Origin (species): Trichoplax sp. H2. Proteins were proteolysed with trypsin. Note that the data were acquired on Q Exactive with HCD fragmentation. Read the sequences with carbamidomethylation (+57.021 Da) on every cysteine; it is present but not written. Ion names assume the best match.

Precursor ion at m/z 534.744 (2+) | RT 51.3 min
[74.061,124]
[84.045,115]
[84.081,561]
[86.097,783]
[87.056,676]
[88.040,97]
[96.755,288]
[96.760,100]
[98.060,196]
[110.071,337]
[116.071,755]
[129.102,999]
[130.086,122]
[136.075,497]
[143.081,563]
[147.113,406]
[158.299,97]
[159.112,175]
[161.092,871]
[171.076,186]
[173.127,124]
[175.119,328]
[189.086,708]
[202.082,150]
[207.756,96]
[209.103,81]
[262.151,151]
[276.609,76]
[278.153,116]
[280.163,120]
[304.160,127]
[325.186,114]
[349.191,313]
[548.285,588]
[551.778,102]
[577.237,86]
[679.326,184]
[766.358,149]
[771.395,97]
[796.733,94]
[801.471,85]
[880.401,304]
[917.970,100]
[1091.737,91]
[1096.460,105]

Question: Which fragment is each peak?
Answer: [(147.113, "y1 +K"), (278.153, "y2 +M"), (349.191, "y3 +A"), (548.285, "y5 +AQ"), (679.326, "y6 +M"), (766.358, "y7 +S"), (880.401, "y8 +N"), (189.086, "b2 +ST"), (129.102, "y1-H2O"), (130.086, "y1-NH3"), (171.076, "b2-H2O"), (161.092, "a2"), (74.061, "imm(T)"), (84.045, "imm(Q-NH3)"), (84.081, "imm(K-NH3)"), (87.056, "imm(N)")]

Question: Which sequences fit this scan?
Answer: STNSMAQAMK (99%)